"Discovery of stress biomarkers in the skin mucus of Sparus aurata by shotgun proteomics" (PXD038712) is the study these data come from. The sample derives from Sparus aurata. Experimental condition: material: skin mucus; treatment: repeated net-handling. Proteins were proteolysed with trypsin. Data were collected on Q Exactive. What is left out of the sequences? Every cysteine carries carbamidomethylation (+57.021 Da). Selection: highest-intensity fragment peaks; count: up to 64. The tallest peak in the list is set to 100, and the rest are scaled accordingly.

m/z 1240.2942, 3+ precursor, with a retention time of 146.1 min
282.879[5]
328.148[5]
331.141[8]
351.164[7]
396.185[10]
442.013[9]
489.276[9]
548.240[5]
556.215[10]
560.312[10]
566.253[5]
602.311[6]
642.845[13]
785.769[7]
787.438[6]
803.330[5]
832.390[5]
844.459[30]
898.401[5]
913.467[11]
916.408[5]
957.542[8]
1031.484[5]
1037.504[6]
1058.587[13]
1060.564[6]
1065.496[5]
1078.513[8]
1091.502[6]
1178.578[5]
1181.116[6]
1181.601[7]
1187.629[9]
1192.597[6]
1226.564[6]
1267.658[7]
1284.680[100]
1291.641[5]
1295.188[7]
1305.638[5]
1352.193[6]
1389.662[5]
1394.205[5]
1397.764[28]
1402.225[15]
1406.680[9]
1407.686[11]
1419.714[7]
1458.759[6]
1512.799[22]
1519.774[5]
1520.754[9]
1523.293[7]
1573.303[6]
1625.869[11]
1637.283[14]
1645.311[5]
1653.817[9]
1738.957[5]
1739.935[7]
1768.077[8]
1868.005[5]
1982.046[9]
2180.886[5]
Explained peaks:
489.28	y4
560.31	y5 +A
787.44	y7 +NL
844.46	y8 +G
957.54	y9 +I
1058.59	y10 +T
1187.63	y11 +E
1284.68	y12 +P
642.85	y12++
1397.76	y13 +L
1512.80	y14 +D
1625.87	y15 +L
1738.96	y16 +L
1868.01	y17 +E
1982.05	y18 +N
1402.23	y25++
1458.76	y26++ +I
1573.30	y28++ +TQ
803.33	b7
916.41	b8 +I
1267.66	y12-NH3
396.19	b4-H2O
556.22	b5-H2O
898.40	b8-H2O
1226.56	b11-H2O
328.15	internal PET
Peptide call: EIGNCTQITNLDLQHNELLDLPETIGNLASINR [almost certain]
Modifications: only the fixed ones | Calculated monoisotopic mass: 3717.8632 Da | Mass error: -0.7 ppm | Intensity explained: 58% | Bond coverage: 17 of 32 | Protein match: Leucine-rich repeat protein SHOC-2 (SHOC2, A0A671VR39) | Location: 256-288 | Measured neutral mass: 3717.861 Da | Order not fixed by the main ion series: E1-C5, T6-Q7, T9-H15, N27-L28, S30-R33